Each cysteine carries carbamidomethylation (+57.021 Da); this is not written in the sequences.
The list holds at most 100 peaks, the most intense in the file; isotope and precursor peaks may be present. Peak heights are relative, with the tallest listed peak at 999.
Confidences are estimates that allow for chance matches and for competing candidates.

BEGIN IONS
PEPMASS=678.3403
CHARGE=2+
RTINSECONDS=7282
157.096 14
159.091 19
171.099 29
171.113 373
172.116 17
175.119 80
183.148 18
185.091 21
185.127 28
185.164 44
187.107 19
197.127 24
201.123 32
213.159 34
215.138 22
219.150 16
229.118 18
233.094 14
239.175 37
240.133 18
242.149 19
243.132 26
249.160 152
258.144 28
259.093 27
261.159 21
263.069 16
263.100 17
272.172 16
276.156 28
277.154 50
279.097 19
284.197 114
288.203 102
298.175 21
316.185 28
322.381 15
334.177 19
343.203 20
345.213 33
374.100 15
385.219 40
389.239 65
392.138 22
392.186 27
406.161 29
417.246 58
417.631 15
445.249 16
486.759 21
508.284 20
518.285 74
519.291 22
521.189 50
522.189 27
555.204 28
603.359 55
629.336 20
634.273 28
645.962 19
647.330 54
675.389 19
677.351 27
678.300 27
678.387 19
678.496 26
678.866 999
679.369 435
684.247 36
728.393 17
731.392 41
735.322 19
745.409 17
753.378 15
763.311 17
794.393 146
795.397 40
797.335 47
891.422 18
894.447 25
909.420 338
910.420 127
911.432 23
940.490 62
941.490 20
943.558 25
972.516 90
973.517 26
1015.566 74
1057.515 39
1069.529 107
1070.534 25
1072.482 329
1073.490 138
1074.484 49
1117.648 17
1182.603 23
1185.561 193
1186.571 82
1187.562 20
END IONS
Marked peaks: 171.113 = b2 | 172.116 = b2 M+1 | 185.164 = int. VL-28 | 213.159 = int. VL | 215.138 = int. EI-28 | 243.132 = int. EI | 249.160 = int. LY-28 | 258.144 = y2-18 | 259.093 = int. EE | 263.100 = int. DF | 276.156 = y2 | 277.154 = int. LY | 279.097 = int. YD | 284.197 = b3 | 389.239 = y3 | 406.161 = int. FEE | 518.285 = y4 | 519.291 = y4 M+1 | 521.189 = int. DFEE | 522.189 = int. DFEE M+1 | 555.204 = int. YDFE | 647.330 = y5 | 794.393 = y6 | 795.397 = y6 M+1 | 909.420 = y7 | 910.420 = y7 M+1 | 1072.482 = y8 | 1073.490 = y8 M+1 | 1185.561 = y9 | 1186.571 = y9 M+1
Hits: {"AVLYDFEEIEK": 0.99}
PTMs: none | Error: +0.3 ppm | Intensity explained: 44% | Bond coverage: 8 of 10 | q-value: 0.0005 | Species: Aquifex aeolicus | Observed mass: 1354.666 Da

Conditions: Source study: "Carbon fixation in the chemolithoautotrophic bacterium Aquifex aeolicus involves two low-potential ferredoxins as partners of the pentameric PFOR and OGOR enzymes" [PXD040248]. The sample was sourced from Aquifex aeolicus. Conditions of this sample: strain: VF5; material: cells; medium: SME mineral medium with thiosulfate under H2/CO2; time: late exponential phase; extract: total protein extract (5% SDS), S-Trap digestion. Proteolytic enzyme: trypsin. Spectra were acquired by HCD fragmentation; the instrument was Q Exactive.